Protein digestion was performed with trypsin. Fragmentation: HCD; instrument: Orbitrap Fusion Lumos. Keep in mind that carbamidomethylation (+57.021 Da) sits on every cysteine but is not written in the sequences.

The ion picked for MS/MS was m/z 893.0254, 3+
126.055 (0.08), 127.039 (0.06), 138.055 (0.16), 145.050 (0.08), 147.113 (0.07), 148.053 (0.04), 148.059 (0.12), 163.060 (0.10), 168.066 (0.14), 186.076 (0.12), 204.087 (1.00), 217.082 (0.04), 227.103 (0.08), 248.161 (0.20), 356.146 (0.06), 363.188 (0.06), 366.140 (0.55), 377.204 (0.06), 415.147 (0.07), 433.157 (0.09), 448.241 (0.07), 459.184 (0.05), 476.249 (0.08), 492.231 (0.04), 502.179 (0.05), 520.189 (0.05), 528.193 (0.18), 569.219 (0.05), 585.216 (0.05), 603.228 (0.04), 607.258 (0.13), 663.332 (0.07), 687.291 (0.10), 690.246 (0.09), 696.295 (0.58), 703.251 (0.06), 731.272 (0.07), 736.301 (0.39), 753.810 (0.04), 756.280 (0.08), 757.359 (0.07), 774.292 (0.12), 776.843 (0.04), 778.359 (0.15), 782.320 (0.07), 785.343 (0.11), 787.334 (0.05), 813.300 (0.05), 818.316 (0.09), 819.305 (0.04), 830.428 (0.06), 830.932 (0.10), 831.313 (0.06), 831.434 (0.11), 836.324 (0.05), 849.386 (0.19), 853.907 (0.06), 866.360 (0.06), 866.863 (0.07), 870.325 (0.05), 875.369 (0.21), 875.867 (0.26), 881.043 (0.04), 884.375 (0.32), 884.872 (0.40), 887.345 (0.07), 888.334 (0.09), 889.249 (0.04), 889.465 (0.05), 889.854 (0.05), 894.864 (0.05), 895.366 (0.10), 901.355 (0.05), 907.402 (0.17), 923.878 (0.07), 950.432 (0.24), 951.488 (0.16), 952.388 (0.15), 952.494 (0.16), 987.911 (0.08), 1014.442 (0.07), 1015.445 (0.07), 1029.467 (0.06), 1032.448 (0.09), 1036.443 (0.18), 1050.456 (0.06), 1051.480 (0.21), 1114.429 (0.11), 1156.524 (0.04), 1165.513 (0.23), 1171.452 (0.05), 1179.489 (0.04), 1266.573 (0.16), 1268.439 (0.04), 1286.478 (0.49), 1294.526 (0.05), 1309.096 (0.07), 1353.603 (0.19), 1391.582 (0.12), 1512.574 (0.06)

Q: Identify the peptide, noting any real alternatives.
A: GSGAGEDEAGGPEGDPEEEEDSQAETK
Confidence in the match: 0.99

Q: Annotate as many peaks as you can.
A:
147.113,y1
248.161,y2
377.204,y3
448.241,y4
663.332,y6
778.359,y7
907.402,y8
1036.443,y9
1294.526,y11
1391.582,y12
696.295,y12^2
753.810,y13^2
782.320,y14^2
895.366,y16^2
923.878,y17^2
952.388,y18^2
987.911,y19^2
459.184,b6
703.251,b8
774.292,b9
831.313,b10
888.334,b11
1114.429,b13
1171.452,b14
1286.478,b15
1512.574,b17
687.291,y12-H2O^2
756.280,b9-H2O
813.300,b10-H2O
870.325,b11-H2O
887.345,prec-NH3^3
356.146,internal PEE
Probable co-eluting peptide: ESSESTNTTIEDEDTK/2 at m/z 893.38, with b2 217.082, y3 363.188, b4 433.157, y4 492.231, b5 520.189, y5 607.258, y6 736.301, b8 836.324, y7 849.386, y8 950.432, b10 1050.456, y9 1051.480, y11 1266.573, y12 1353.603